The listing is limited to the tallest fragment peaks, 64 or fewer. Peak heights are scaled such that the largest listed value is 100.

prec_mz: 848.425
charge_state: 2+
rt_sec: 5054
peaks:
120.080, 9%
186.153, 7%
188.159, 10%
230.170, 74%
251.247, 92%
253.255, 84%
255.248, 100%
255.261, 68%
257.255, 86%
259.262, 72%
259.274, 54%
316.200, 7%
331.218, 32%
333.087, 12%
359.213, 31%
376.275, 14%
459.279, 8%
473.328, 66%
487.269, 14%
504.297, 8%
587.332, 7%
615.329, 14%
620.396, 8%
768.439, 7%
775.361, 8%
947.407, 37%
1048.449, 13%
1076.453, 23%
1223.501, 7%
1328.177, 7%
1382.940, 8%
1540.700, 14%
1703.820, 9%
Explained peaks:
| m/z | ion |
|---|---|
| 376.275 | y1+ |
| 473.328 | y2+ |
| 620.396 | y3+ |
| 359.213 | b1+ |
| 487.269 | b2+ |
| 615.329 | b3+ |
| 775.361 | b4+ |
| 947.407 | b6+ |
| 1076.453 | b7+ |
| 331.218 | a1+ |
| 459.279 | a2+ |
| 587.332 | a3+ |
| 1048.449 | a7+ |
| 333.087 | int. C(+57.02)GD |
| 120.080 | imm. F |
| 230.170 | tag ion |
Match: (+229.16)-EQQC(+57.02)GDEFPK(+229.16), almost certain, 99%
Calculated mass: 1694.8340 Da; Cleavages seen: 8 of 9; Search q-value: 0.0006; Protein match: Protein sleepless (MGAL_10B075248, A0A8B6EIQ6); Location: 34-43; Protein's organism: Mytilus galloprovincialis; Precursor neutral mass: 1694.835 Da; Order taken from the database: G5-D6

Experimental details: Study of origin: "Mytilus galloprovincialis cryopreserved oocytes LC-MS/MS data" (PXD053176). Sample organism: Mytilus galloprovincialis. Sample details: material: oocytes; multiplexed conditions: seawater control, DMSO 1.5 M, ethylene glycol 1.5 M, each cryoprotectant with flash freezing or monitored slow freezing; fraction: 2. Protease used: trypsin. The measurements were made on LTQ Orbitrap Elite.